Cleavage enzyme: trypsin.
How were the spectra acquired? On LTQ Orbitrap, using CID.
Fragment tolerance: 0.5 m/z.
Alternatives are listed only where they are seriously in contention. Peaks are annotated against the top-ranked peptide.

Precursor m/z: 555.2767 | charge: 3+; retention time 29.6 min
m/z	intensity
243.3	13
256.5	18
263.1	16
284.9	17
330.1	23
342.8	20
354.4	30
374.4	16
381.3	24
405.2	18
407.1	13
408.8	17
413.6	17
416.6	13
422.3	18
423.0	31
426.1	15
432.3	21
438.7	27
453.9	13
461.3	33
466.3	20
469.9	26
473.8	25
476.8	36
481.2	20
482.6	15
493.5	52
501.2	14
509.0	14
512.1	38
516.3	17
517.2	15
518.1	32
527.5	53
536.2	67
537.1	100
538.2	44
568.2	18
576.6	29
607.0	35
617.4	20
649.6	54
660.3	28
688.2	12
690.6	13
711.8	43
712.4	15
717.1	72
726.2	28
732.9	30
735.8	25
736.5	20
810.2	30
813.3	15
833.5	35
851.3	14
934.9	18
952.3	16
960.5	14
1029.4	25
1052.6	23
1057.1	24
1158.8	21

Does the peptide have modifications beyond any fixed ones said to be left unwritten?
Yes, list oxidation on M13.

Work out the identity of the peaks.
407.1 = b8 2+ | 423.0 = y3 | 426.1 = y7 2+ | 476.8 = y8 2+ | 512.1 = b5 | 536.2 = y4 | 576.6 = y10 2+ | 607.0 = y5 | 712.4 = b7 | 726.2 = y13 2+ | 813.3 = b8 | 851.3 = y7 | 952.3 = y8

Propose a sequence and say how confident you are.
LVEAVAETDEALM(ox)EK
Confidence in the match: almost certain, 99%